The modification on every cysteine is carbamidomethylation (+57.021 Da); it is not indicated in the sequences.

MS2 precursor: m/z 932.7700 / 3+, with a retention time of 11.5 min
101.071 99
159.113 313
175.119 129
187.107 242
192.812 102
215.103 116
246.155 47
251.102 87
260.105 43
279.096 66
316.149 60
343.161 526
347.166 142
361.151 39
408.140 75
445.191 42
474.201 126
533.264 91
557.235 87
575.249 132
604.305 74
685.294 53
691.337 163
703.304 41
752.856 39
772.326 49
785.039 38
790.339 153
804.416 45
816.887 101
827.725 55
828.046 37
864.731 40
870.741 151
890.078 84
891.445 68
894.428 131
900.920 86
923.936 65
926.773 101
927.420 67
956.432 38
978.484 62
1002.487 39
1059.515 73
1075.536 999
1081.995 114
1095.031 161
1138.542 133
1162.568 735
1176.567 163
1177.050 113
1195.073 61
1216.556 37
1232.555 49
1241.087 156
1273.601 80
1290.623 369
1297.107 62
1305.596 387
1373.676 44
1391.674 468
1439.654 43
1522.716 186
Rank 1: (carb)-WFPGARCDIQMTQSPSSLSASVGDR
Confidence in the match: 90%
Mods: carbamylation on the N-terminus
Molecular formula: C117H182N36O40S2
Share of listed intensity explained: 53%
Bond coverage: 13 of 24
Protein's organism: Homo sapiens
Fragment annotation:
| m/z | ion |
|---|---|
| 101.071 | immonium Q |
| 159.113 | int SV-CO |
| 175.119 | y1 |
| 187.107 | int SV |
| 260.105 | int QM |
| 347.166 | y3 |
| 361.151 | int QMT |
| 533.264 | y5 |
| 604.305 | y6 |
| 691.337 | y7 |
| 703.304 | b11++ |
| 752.856 | y15-H2O++ |
| 804.416 | y8 |
| 816.887 | y16-H2O++ |
| 891.445 | y9 |
| 978.484 | y10 |
| 1075.536 | y11 |
| 1162.568 | y12 |
| 1216.556 | b22-H2O++ |
| 1273.601 | y13-NH3 |
| 1290.623 | y13 |
| 1373.676 | y14-H2O |
| 1391.674 | y14 |
| 1522.716 | y15 |

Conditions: The material is from Homo sapiens. The spectra were recorded with HCD fragmentation.